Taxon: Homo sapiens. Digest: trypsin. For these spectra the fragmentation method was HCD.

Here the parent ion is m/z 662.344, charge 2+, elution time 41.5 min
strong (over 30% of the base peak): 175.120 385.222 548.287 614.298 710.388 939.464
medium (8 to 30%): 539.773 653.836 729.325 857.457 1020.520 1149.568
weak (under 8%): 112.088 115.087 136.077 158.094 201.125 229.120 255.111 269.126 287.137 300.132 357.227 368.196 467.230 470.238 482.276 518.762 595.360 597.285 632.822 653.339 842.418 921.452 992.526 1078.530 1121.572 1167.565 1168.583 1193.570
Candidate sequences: {"LDRPLDFYER": "99%"}
Mods: none | Molecular formula: C60H90N16O18 | Theoretical neutral mass: 1322.6619 Da | Matched intensity: 95% | Cleavages seen: 8 of 9 | Source protein: Cadherin-related family member 5 (CDHR5, Q9HBB8) | Species: Homo sapiens | Observed mass: 1322.673 Da | Order not shown by the fragments: L1-D2
Explained peaks: Imm-R-NH3 at 112.088, Imm-Y at 136.077, y(1)-NH3 at 158.094, y(1) at 175.120, a(2) at 201.125, b(2) at 229.120, y(2)-NH3 at 287.137, a(3) at 357.227, b(3)-NH3 at 368.196, b(3) at 385.222, y(3) at 467.230, y(7)++ at 470.238, b(4) at 482.276, y(8)-NH3++ at 539.773, y(8)++ at 548.287, b(5) at 595.360, y(9)-NH3++ at 597.285, y(4) at 614.298, p-H2O++ at 653.339, p-NH3++ at 653.836, b(6) at 710.388, y(5) at 729.325, y(6) at 842.418, b(7) at 857.457, y(7)-H2O at 921.452, y(7) at 939.464, a(8) at 992.526, b(8) at 1020.520, y(8)-NH3 at 1078.530, a(9) at 1121.572, b(9) at 1149.568, y(9)-NH3 at 1193.570